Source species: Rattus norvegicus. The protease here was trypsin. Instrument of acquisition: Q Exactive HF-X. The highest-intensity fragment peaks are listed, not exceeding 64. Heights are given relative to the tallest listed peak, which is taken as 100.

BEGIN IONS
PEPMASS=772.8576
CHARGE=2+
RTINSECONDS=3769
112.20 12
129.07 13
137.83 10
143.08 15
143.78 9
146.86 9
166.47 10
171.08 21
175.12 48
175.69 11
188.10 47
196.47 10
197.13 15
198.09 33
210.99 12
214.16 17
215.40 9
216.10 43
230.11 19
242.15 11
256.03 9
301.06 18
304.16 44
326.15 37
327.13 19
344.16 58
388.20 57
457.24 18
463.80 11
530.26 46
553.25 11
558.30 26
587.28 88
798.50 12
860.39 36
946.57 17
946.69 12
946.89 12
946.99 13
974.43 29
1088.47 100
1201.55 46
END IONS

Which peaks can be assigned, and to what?
y1 175.12, y2 304.16, y4 530.26, y5 587.28, y7 860.39, y8 974.43, y9 1088.47, y10 1201.55, b2 216.10, b3 344.16, b4 457.24, b2-H2O 198.09, b3-H2O 326.15, b3-NH3 327.13, a2 188.10, QI-CO internal 214.16, TQ internal 230.11, QI internal 242.15

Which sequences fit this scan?
NTQINNSWGPEER
Assignment confidence: high

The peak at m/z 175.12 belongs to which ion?
m/z 175.12 is y1: the last residue (R), charge 1+.

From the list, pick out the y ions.
y1, y2, y4, y5, y7, y8, y9 and y10.

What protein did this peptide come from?
Galectin-5 (Lgals5, P47967), residues 70 to 82 (other genes whose proteins hold it: 1).

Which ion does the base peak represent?
m/z 1088.47 is identified as y9, representing the last 9 residues (NNSWGPEER), charge 1+.